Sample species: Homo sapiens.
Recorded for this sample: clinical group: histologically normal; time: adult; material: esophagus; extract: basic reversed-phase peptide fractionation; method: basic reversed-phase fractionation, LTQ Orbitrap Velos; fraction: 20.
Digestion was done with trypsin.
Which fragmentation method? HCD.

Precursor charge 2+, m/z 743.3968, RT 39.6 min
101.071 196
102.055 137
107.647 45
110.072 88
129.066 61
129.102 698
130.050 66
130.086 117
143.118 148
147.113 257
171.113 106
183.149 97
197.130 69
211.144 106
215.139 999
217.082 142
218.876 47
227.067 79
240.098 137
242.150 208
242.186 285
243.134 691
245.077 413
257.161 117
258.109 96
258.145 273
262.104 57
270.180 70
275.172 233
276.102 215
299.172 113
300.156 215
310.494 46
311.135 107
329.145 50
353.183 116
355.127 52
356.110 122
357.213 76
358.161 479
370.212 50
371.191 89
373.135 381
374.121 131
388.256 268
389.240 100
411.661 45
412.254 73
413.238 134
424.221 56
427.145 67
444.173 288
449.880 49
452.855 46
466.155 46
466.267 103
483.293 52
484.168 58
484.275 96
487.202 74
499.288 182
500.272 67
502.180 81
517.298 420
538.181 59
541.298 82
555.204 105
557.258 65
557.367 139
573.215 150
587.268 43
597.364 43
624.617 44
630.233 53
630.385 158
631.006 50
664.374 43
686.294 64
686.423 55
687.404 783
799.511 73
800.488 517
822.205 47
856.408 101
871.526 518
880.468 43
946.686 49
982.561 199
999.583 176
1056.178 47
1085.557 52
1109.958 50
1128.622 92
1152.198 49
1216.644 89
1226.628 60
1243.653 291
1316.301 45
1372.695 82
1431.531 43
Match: IEDEQALGIQ[+0.9840]LQK, 99%
Formula: C64H108N16O24; Error: +4.6 ppm; Explained intensity: 75%; Cleavages seen: 12 of 12; Protein match: Myosin-2 (MYH2, Q9UKX2); Precursor neutral mass: 1484.779 Da
Assigned peaks: 101.071: imm. Q | 102.055: imm. E | 129.102: y1-H2O | 130.086: y1-NH3 | 143.118: internal LG-CO | 147.113: y1 | 171.113: internal LG | 215.139: a2 | 217.082: internal ED-CO | 227.067: internal ED-H2O | 240.098: internal EQ-H2O | 242.150: internal LQ | 243.134: b2 | 245.077: internal ED | 257.161: y2-H2O | 258.109: internal EQ | 258.145: y2-NH3 | 275.172: y2 | 300.156: internal GIQ[+0.9840] | 311.135: internal EQA-H2O | 329.145: internal EQA | 355.127: internal DEQ-H2O | 356.110: internal EDE-H2O | 358.161: b3 | 370.212: internal QALG | 371.191: internal Q[+0.9840]LQ | 373.135: internal DEQ | 374.121: internal EDE | 388.256: y3 | 413.238: internal LGIQ[+0.9840] | 444.173: internal DEQA | 484.275: internal IQ[+0.9840]LQ | 487.202: b4 | 499.288: y4-H2O | 500.272: y4-NH3 | 502.180: internal EDEQ | 517.298: y4 | 630.385: y5 | 686.294: b6 | 687.404: y6 | 800.488: y7 | 856.408: b8 | 871.526: y8 | 982.561: y9-NH3 | 999.583: y9 | 1128.622: y10 | 1226.628: y11-NH3 | 1243.653: y11 | 1372.695: y12